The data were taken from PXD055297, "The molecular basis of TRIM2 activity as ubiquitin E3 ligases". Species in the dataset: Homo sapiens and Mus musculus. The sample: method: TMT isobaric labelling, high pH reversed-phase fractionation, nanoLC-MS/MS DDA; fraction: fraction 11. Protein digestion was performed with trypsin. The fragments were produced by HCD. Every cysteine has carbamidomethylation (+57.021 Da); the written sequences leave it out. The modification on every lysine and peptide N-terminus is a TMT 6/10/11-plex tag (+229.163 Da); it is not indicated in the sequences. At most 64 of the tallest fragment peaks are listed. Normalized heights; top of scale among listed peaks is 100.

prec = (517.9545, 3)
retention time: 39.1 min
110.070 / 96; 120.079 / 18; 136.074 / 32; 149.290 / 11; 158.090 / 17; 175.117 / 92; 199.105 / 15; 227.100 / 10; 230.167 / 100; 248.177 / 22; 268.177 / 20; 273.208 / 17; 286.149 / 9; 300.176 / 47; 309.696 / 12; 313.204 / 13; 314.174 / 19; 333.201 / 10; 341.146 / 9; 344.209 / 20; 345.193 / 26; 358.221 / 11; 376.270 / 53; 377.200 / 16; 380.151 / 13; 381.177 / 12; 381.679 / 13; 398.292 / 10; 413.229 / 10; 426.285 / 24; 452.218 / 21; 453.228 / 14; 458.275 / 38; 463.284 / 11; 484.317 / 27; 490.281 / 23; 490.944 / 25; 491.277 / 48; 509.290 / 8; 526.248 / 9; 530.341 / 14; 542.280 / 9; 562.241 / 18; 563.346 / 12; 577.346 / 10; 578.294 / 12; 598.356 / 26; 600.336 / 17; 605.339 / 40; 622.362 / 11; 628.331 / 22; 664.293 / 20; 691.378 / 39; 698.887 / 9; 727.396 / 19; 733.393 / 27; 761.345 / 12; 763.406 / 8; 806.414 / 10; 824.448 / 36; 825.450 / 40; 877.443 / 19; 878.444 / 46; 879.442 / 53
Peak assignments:
230.167,tag ion
110.070,imm(H)
175.117,y1
825.450,b5
824.448,y7
484.317,y4
598.356,y5
426.285,b2-CH4SO
490.281,b2
727.396,y6
314.174,b3++
158.090,y1-NH3
377.200,b1
563.346,b3-CH4SO
413.229,b5++
526.248,b7-NH3++
Best candidate: M(ox)IHTPENPVIR (confidence 99%)
Molecular formula: C65[13C]4H115N18[15N]O19S | Share of listed intensity explained: 37% | Bonds covered: 8 of 10 | Cleavage: one end was not made by the enzyme